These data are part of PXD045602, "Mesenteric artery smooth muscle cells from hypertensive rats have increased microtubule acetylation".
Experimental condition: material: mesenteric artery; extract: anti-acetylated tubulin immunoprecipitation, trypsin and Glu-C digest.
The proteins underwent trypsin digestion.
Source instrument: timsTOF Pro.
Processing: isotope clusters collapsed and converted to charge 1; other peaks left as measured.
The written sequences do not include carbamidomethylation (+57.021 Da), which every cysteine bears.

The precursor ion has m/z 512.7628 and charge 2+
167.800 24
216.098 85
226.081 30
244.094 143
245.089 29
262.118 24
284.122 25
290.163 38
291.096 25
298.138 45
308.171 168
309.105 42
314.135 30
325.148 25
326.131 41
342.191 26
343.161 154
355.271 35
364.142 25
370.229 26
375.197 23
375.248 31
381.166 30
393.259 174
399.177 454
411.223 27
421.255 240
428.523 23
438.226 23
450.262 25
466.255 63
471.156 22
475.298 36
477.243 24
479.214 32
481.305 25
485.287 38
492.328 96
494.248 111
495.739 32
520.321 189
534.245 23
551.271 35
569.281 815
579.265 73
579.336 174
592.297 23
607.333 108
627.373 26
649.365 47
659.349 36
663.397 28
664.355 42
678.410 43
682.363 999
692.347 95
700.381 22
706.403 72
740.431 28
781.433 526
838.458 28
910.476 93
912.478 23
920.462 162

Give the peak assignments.
m/z 262.118: y2
m/z 399.177: y3
m/z 569.281: y5
m/z 682.363: y6
m/z 781.433: y7
m/z 910.476: y8
m/z 244.094: b2
m/z 343.161: b3
m/z 381.166: y3-H2O
m/z 494.248: y4-H2O
m/z 226.081: b2-H2O
m/z 325.148: b3-H2O
m/z 326.131: b3-NH3
m/z 216.098: a2
m/z 308.171: int GIH
m/z 421.255: int IGIH

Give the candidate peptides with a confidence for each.
NEVIGIHWG (0.99)